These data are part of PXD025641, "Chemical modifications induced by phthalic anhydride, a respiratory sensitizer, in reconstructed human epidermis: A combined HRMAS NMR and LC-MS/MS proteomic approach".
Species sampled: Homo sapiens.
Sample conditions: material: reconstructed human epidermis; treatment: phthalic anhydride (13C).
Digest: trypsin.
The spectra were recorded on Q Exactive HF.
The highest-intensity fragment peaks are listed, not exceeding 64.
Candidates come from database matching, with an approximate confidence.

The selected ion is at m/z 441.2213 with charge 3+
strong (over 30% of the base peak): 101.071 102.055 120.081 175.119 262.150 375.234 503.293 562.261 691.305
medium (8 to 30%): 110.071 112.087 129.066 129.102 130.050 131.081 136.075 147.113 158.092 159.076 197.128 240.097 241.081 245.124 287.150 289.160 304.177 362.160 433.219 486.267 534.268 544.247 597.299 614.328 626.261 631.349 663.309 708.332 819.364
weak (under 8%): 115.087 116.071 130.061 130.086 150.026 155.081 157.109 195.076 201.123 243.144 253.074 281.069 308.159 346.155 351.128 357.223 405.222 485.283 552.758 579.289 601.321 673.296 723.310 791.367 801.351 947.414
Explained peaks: Q immonium = 101.07; E immonium = 102.06; R-NH3 immonium = 112.09; F immonium = 120.08; y1-H2O = 157.11; y1-NH3 = 158.09; y1 = 175.12; internal-LS = 201.12; y4-H2O++ = 243.14; y2-NH3 = 245.12; y2 = 262.15; b2-NH3 = 287.15; b2 = 304.18; b5++ = 346.16; y3-H2O = 357.22; y3 = 375.23; a3 = 405.22; b3 = 433.22; y4-H2O = 485.28; y4-NH3 = 486.27; y4 = 503.29; a4 = 534.27; b4-H2O = 544.25; b4 = 562.26; y5-NH3 = 614.33; y5 = 631.35; a5 = 663.31; b5-H2O = 673.30; b5 = 691.31; a6 = 791.37; b6-H2O = 801.35; b6 = 819.36; b7 = 947.41
Candidate sequences: {"FREEEQQLSR": 0.99}
Elemental formula: C55H88N18O20; Monoisotopic mass: 1320.6422 Da; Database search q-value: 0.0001; Taxon: Homo sapiens